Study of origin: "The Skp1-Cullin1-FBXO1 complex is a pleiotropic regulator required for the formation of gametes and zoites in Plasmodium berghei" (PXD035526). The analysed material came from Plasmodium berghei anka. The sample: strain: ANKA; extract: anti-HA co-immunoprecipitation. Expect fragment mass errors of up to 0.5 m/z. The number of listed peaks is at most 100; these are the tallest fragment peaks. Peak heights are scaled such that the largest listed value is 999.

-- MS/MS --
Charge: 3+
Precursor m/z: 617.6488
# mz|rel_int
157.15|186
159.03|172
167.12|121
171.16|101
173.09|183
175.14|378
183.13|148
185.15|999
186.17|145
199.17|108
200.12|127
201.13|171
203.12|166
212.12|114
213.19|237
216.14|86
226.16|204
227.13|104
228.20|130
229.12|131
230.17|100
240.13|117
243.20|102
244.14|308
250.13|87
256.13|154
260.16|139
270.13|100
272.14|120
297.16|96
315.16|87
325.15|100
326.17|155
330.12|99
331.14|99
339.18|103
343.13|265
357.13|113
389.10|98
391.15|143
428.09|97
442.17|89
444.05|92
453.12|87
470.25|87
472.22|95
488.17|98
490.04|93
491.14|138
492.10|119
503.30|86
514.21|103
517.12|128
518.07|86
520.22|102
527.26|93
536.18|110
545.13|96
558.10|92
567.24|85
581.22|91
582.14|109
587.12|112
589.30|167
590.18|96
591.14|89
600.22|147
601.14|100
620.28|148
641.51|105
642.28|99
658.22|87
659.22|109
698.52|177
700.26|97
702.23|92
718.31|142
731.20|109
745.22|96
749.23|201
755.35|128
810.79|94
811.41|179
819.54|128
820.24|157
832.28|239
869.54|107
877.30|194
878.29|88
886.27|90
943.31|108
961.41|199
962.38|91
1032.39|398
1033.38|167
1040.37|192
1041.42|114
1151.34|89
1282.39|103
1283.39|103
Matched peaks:
a2	185.15
y2	260.16
y3	331.14
y4	491.14
y5	620.28
y11^2	698.52
y6-H2O	731.20
y6	749.23
y12^2	755.35
y14^2	869.54
y7	877.30
y7+i	878.29
y8	1040.37
y8+i	1041.42
Assignment: IVENLNQYKEEC[+57.0215]AIK, probability 0.99
PTMs: carbamidomethylation on C12
Elemental formula: C80H131N21O27S
Monoisotopic mass: 1849.9244 Da
Error: +0.1 ppm
Matched intensity: 20%
Bonds covered: 10 of 14
Neutral mass: 1849.925 Da